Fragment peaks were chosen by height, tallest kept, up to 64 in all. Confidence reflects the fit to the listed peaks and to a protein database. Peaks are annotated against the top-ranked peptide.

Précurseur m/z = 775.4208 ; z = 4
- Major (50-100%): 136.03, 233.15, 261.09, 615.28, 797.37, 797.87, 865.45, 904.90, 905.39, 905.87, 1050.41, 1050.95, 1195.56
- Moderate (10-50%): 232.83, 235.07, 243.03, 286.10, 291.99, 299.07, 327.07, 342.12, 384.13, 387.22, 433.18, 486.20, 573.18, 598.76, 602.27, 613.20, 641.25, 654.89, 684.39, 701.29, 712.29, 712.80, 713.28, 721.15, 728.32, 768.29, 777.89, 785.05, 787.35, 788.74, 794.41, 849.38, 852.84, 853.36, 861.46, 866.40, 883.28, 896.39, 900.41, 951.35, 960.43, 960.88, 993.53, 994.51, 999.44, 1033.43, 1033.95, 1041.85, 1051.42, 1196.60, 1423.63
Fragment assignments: 387.22 is y3, 486.20 is y4, 615.28 is y5, 728.32 is y6, 865.45 is y7, 433.18 is y7^2+, 993.53 is y8, 1195.56 is y10, 598.76 is y10^2+, 654.89 is y11^2+, 1423.63 is y12, 712.29 is y12^2+, 797.87 is y14^2+, 861.46 is y15^2+, 905.39 is y16^2+, 1050.95 is y18^2+, 261.09 is b2, 602.27 is b5, 701.29 is b6, 900.41 is b8, 999.44 is b9, 243.03 is b2-H2O, 342.12 is b3-H2O, 883.28 is b8-NH3, 233.15 is a2, 960.43 is y17-NH3^2+ or y17-H2O^2+, 136.03 is immonium Y, 866.40 is y7 isotope, 994.51 is y8 isotope, 1196.60 is y10 isotope
Candidates, best first:
  FLVNQVQAVYQSQGIDISDKHIEVIVR	very strong, 99%
Modified residues: none | Formula: C139H224N38O42 | Theoretical neutral mass: 3097.6560 Da | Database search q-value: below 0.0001 | Protein match: DNA-directed RNA polymerase subunit beta' (rpoC2, Q110H3) | Taxon: Trichodesmium erythraeum

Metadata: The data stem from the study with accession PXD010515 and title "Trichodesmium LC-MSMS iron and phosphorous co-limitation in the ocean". Sample species: Trichodesmium erythraeum IMS101. Proteins were proteolysed with trypsin. Spectra were acquired on Orbitrap Fusion. Expect fragment mass errors of up to 0.5 m/z.